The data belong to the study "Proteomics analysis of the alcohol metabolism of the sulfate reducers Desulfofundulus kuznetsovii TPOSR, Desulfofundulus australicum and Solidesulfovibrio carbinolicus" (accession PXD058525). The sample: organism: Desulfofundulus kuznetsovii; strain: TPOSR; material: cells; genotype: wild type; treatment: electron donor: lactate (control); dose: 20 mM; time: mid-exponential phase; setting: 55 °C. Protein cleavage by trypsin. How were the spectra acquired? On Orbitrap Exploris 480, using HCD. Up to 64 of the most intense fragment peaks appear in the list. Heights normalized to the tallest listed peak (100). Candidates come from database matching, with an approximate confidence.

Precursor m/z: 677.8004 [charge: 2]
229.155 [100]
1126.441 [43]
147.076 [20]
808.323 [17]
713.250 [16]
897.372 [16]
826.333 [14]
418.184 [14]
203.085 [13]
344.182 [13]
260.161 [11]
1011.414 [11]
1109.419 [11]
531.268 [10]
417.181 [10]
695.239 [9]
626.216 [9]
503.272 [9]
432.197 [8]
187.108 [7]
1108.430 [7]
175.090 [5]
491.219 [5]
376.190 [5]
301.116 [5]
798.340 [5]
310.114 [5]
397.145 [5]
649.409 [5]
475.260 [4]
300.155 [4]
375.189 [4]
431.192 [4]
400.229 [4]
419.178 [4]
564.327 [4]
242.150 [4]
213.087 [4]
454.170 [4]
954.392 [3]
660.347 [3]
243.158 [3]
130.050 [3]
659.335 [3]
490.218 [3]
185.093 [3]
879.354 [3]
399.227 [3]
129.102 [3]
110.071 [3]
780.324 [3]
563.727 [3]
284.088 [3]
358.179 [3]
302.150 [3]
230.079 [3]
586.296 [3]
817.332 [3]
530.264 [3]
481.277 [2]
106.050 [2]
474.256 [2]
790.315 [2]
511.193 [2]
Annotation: 229.155: y2 +PL; 344.182: y3 +D; 310.114: b3 +DGH; 397.145: b4 +S; 454.170: b5 +G; 511.193: b6 +G; 626.216: b7 +D; 713.250: b8 +S; 826.333: b9 +I; 897.372: b10 +A; 1011.414: b11 +N; 1126.441: b12 +D; 563.727: b12++; 695.239: b8-H2O; 808.323: b9-H2O; 879.354: b10-H2O; 1108.430: b12-H2O; 1109.419: b12-NH3; 798.340: a9; 185.093: int DP-CO; 213.087: int DP; 230.079: int ND; 301.116: int AND; 110.071: immonium H
Peptide call: DGHSGGDSIANDPL (confidence 0.99)
Modifications: none | Calculated monoisotopic mass: 1353.5797 Da | Precursor mass error: +4.8 ppm | Matched intensity: 60% | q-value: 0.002 | Protein: Rhodanese-related sulfurtransferase (SAMN02745219_00175, A0A1M6AJZ1) | Location: 125-138 | Specificity: one end was not made by the enzyme